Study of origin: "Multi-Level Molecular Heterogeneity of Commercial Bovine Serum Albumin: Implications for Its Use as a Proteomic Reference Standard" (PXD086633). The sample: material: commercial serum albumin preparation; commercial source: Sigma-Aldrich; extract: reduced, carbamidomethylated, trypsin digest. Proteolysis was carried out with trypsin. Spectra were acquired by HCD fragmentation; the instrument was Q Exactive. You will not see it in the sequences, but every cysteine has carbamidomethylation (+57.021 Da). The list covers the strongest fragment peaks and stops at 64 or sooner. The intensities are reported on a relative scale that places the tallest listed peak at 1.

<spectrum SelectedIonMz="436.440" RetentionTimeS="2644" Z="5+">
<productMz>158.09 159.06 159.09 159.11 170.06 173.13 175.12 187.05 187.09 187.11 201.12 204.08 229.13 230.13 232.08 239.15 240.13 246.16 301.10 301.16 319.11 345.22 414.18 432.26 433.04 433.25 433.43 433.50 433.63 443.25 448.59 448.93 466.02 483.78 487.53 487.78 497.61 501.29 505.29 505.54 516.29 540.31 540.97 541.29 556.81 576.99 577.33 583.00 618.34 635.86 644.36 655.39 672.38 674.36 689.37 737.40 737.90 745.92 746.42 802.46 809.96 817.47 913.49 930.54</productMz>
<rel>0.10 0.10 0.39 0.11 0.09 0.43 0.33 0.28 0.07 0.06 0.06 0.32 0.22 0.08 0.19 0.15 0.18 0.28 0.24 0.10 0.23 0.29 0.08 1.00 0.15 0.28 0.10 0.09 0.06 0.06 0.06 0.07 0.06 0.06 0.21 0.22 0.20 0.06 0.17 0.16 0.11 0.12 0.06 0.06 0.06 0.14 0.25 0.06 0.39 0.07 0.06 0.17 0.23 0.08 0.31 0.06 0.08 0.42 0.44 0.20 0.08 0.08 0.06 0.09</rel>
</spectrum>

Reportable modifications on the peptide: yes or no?
The answer is no.

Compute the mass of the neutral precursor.
Take the m/z, subtract 1.00728, multiply what remains by 5, and you get 2177.164 Da.

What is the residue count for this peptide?
Its length is 19 residues.

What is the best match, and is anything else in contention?
CASIQKFGERALKAWSVAR - 99%

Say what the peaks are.
y1+ 175.12
y2+ 246.16
y3+ 345.22
y4+ 432.26
y5+ 618.34
y6+ 689.37
y7+ 817.47
y8+ 930.54
y12++ 672.38
y12+++ 448.59
y13++ 745.92
y13+++ 497.61
y14++ 809.96
y14+++ 540.31
y15+++ 583.00
b2+ 232.08
b3+ 319.11
y1-NH3+ 158.09
y2-NH3+ 229.13
y5-NH3++ 301.16
y13-NH3++ 737.40
b3-H2O+ 301.10
b4-H2O+ 414.18
a2+ 204.08
internal-SV-CO 159.11
internal-SI-CO 173.13
internal-SV 187.11
internal-SI 201.12
imm. W 159.09
y12+++ isotope 448.93
y13-NH3++ isotope 737.90
y13++ isotope 746.42

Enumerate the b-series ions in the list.
b2 and b3.

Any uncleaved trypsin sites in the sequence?
n = 3; after K6, R10 and K13.

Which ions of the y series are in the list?
y1, y2, y3, y4, y5, y6, y7, y8, y12, y13, y14 and y15.